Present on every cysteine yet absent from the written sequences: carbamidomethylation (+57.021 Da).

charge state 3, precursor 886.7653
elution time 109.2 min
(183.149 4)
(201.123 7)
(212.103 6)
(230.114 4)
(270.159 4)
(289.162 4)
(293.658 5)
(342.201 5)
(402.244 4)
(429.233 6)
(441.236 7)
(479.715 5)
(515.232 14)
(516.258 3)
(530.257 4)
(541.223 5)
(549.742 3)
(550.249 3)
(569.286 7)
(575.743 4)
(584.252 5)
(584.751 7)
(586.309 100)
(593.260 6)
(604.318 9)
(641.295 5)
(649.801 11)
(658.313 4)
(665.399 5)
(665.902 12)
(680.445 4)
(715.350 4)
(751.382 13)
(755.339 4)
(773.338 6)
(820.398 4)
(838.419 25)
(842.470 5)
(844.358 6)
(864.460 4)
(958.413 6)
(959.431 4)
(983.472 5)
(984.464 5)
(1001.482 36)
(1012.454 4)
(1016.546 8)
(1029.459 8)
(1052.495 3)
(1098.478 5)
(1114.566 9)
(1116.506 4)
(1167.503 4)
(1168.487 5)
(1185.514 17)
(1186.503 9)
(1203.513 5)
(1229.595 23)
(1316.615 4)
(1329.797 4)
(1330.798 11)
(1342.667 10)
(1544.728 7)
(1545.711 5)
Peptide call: ATGATQQDANASSLLDIYSFWLKSA, 0.90
Chemical formula: C118H180N30O40
Precursor mass error: -8.7 ppm
Matched intensity: 23%
Backbone bonds with an ion: 10 of 24
Fragment matches: 230.114 = b(3), 530.257 = b(6), 658.313 = b(7), 773.338 = b(8), 958.413 = b(10), 1029.459 = b(11), 1116.506 = b(12), 1203.513 = b(13), 1316.615 = b(14), 1544.728 = b(16), 201.123 = y(4)-NH3(2+), 984.464 = y(8)-NH3, 212.103 = b(3)-H2O, 641.295 = b(7)-NH3, 755.339 = b(8)-H2O, 1098.478 = b(12)-H2O, 1185.514 = b(13)-H2O, 1186.503 = b(13)-NH3, 342.201 = LLD internal, 429.233 = SLLD internal, 584.252 = YSFW internal

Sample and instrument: The specimen is from Homo sapiens. Sample details: method: label-free. Fragmented using HCD.